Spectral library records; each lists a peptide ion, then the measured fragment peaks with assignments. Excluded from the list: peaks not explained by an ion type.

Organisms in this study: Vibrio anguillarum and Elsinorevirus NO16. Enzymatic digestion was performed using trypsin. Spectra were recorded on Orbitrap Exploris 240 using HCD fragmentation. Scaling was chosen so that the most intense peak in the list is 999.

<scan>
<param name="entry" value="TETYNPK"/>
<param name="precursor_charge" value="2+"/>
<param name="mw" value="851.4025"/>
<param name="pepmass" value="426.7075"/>
<x>129.10 136.08 203.10 226.15 244.16 341.18 358.21 521.28 622.32 751.35</x>
<y>160 187 999 181 928 250 316 210 412 256</y>
<ann>"y1-H2O" "immonium Y" "a2" "y2-H2O" "y2" "y3-NH3" "y3" "y4" "y5" "y6"</ann>
</scan>
Assignment confidence: 0.99

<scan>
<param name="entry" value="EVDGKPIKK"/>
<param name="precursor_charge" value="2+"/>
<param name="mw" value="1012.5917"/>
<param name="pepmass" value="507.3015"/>
<x>101.11 102.05 129.10 130.09 147.11 183.15 186.12 201.12 211.11 211.14 215.10 229.12 242.19 257.20 275.21 283.18 301.15 326.13 335.73 339.24 384.24 384.74 388.29 393.25 396.26 398.20 433.78 434.25 442.78 467.33 485.34 498.30 529.26 608.30 613.44 626.31 670.46 721.39 739.40 767.48 768.47 785.49 849.48 867.49 884.55</x>
<y>17 93 999 250 372 72 166 806 178 88 12 98 21 58 183 11 114 79 90 220 42 11 24 142 25 18 23 25 104 54 498 526 13 40 35 16 231 87 26 65 28 680 57 72 42</y>
<ann>"immonium K" "a1" "y1-H2O" "y1-NH3" "y1" "internal PI-CO" "internal GK" "a2" "b2-H2O" "internal PI" "internal VD" "b2" "internal IK" "y2-H2O" "y2" "internal GKP" "internal DGK" "b3-H2O" "y6(2+)" "internal KPI" "y7-H2O(2+)" "y7-NH3(2+)" "y3" "y7(2+)" "internal GKPI" "internal DGKP" "y8-H2O(2+)" "b8(2+)" "y8(2+)" "y4-H2O" "y4" "precursor-H2O(2+)" "b5" "b6-H2O" "y5" "b6" "y6" "b7-H2O" "b7" "y7-H2O" "y7-NH3" "y7" "b8-H2O" "b8" "y8"</ann>
</scan>
Assignment confidence: 0.99

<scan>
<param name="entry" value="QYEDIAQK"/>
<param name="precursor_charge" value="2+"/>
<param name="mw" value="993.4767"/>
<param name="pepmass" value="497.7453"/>
<x>101.07 102.06 129.10 130.09 136.08 147.11 200.10 245.08 257.16 258.14 264.13 274.12 275.10 275.17 346.21 404.14 459.29 488.74 518.19 519.18 574.31 631.27 685.35 702.31 703.36</x>
<y>325 443 610 409 999 596 222 151 289 547 155 304 284 268 614 117 222 141 731 191 163 290 117 272 237</y>
<ann>"a1" "immonium E" "y1-H2O" "y1-NH3" "immonium Y" "y1" "internal AQ" "internal ED" "y2-H2O" "y2-NH3" "a2" "b2-H2O" "b2-NH3" "y2" "y3" "b3-NH3" "y4" "precursor-H2O(2+)" "b4-H2O" "b4-NH3" "y5" "b5-H2O" "y6-H2O" "b6-H2O" "y6"</ann>
</scan>
Assignment confidence: 0.99